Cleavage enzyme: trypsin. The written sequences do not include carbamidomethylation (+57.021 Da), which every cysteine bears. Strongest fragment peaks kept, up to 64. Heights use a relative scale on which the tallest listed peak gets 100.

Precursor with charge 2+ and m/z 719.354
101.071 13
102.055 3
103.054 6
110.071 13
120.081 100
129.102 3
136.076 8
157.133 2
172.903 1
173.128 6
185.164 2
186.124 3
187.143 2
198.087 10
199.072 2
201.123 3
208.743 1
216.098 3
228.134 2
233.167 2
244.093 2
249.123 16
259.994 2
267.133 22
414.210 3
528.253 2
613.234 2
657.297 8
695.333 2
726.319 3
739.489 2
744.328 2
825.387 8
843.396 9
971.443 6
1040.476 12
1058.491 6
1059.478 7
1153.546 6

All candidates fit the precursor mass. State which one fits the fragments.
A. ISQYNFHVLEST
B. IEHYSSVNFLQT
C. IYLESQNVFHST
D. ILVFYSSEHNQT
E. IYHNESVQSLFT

It is E, IYHNESVQSLFT. b and y ions that find a matching peak: 1 for A, 1 for B, 0 for C, 0 for D and 8 for E.

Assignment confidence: 99%
Peak identities:
267.133 → y2
414.210 → b3
528.253 → b4
657.297 → b5
744.328 → b6
843.396 → b7
971.443 → b8
1058.491 → b9
102.055 → y1-H2O
249.123 → y2-H2O
726.319 → b6-H2O
825.387 → b7-H2O
1040.476 → b9-H2O
1153.546 → b10-H2O
173.128 → internal-SL-CO
198.087 → internal-QS-H2O
201.123 → internal-SL
216.098 → internal-QS
228.134 → internal-VQ
244.093 → internal-NE
101.071 → Q immonium
110.071 → H immonium
120.081 → F immonium
136.076 → Y immonium
1059.478 → b9 13C